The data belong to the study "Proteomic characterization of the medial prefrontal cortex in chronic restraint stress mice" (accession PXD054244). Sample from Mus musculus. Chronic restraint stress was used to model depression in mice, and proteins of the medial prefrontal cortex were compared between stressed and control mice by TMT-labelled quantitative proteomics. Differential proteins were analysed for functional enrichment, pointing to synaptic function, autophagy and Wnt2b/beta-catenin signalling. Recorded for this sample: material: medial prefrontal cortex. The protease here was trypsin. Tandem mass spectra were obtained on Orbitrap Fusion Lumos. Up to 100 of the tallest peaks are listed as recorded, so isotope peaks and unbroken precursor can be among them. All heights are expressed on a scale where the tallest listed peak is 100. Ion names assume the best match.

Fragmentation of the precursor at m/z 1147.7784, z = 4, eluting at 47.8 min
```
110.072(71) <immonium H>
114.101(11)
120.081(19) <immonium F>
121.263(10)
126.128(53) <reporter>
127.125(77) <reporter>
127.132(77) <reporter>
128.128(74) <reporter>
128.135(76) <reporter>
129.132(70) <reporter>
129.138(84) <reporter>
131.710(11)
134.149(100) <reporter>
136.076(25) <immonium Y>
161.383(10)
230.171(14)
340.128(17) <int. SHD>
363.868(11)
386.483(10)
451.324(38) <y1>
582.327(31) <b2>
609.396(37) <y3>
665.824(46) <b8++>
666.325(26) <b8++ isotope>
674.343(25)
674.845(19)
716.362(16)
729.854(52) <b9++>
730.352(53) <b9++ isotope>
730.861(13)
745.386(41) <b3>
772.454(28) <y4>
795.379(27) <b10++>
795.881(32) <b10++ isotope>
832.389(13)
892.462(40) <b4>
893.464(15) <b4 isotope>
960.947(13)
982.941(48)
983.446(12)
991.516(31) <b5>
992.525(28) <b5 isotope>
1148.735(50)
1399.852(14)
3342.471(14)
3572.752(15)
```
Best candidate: (+304.21)-NYYFVSHDQMMQDISNNEYLEYGSHEDAMYGTK(+304.21)
Match probability: 0.90
Mods: a TMTpro tag on the N-terminus and a TMTpro tag on K33 | Share of listed intensity explained: 79% | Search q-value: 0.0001 | From protein: Peripheral plasma membrane protein CASK (Cask, O70589) | Position in protein: 787-819